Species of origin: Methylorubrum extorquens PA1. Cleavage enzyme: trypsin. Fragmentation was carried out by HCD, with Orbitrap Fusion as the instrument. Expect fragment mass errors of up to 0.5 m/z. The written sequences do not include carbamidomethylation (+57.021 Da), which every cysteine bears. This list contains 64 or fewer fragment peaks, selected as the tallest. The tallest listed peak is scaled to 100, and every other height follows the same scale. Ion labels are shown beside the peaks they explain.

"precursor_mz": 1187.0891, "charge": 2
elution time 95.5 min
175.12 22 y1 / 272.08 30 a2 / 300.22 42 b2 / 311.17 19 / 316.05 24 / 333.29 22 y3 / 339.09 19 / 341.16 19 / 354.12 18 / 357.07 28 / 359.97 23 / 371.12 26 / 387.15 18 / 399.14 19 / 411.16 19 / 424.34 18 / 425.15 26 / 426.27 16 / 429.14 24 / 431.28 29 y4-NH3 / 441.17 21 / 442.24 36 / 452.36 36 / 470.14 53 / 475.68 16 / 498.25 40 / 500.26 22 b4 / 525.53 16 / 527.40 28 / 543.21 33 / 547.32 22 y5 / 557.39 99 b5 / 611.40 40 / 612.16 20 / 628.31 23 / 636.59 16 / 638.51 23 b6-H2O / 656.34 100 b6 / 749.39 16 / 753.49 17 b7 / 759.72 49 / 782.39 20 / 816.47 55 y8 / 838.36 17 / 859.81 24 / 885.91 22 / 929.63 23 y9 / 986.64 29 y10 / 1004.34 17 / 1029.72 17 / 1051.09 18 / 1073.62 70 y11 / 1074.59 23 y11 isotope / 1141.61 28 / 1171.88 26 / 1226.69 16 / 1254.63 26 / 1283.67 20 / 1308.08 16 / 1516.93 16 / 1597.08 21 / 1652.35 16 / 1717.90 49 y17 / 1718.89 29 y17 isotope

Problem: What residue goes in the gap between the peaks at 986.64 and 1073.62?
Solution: The step is 86.98; serine (S) has residue mass 87.03 and matches it.

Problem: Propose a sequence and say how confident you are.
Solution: LWEAGVPFDATISGIGPDVDSAR
Certainty: confident
Lower-ranked matches: n/a